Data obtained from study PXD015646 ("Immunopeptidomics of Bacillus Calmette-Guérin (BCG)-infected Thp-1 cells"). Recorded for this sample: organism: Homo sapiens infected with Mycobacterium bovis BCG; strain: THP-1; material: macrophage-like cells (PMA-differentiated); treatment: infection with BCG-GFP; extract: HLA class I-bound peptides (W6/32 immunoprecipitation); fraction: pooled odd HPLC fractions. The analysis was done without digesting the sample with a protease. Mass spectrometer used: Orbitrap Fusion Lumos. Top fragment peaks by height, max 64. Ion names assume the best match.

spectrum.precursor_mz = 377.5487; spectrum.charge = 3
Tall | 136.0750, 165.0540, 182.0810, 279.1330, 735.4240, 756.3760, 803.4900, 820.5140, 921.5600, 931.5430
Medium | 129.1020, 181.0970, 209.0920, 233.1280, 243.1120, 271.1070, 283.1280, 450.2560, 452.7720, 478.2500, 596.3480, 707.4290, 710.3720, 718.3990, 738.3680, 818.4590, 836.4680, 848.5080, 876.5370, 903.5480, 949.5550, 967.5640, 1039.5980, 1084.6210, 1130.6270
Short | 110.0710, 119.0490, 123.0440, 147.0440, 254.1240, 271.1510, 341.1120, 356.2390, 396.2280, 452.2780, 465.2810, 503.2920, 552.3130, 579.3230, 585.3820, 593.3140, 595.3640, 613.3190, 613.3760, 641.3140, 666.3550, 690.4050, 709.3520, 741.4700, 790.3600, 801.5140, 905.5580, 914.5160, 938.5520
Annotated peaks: [(182.0810, "y1+"), (283.1280, "y2+"), (552.3130, "y4+"), (666.3550, "y5+"), (209.0920, "b2+"), (465.2810, "b4+"), (579.3230, "b5+"), (735.4240, "b6+"), (848.5080, "b7+"), (949.5550, "b8+"), (452.7720, "y7-H2O++"), (718.3990, "b6-NH3+"), (931.5430, "b8-H2O+"), (181.0970, "a2+"), (707.4290, "a6+"), (820.5140, "a7+"), (921.5600, "a8+"), (1130.6270, "precursor+"), (136.0750, "imm(Y)")]
Peptide call: [-17.0265]-QPKKNRITY [secure, 99%]
Mods: cyclisation to pyroglutamate on the N-terminus; Molecular formula: C51H83N15O14; Precursor error: -0.1 ppm; Bonds covered: 6 of 8; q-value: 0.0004; Protein match: Rab proteins geranylgeranyltransferase component A 1 (CHM, P24386); Location: 209-217; Residues whose order the peaks leave open: Q1-P2